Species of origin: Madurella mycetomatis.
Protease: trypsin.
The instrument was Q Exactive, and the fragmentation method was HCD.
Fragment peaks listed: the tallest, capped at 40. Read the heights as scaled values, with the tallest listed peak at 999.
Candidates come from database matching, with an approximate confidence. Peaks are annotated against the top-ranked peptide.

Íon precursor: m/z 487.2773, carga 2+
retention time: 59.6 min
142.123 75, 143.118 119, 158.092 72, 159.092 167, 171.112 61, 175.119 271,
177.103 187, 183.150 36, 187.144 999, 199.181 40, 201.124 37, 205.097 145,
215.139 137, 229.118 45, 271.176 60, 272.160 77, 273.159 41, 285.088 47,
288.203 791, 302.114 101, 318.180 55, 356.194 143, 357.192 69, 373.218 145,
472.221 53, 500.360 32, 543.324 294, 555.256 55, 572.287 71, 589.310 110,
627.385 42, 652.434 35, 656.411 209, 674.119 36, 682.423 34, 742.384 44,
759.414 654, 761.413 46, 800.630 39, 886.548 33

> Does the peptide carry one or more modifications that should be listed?
No, nothing to report.

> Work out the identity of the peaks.
143.12 = int. IG-CO; 158.09 = y1-NH3; 159.09 = Imm-W; 171.11 = int. IG; 175.12 = y1; 187.14 = a2; 201.12 = int. DL-CO; 215.14 = b2; 229.12 = int. DL; 271.18 = y2-NH3; 272.16 = b3; 288.20 = y2; 302.11 = int. WD; 357.19 = int. GIW; 472.22 = int. GIWD; 572.29 = y4-NH3; 589.31 = y4; 742.38 = y6-NH3; 759.41 = y6

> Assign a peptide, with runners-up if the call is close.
{"TIGIWDLR": 0.98}

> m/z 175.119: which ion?
You are looking at y1 at m/z 175.119, which corresponds to the last residue (R), charge 1+.

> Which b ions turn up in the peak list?
b2 and b3.

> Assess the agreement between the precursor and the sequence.
Error +0.8 ppm vs. calculated m/z 487.2769.

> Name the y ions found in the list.
y1, y2, y4 and y6.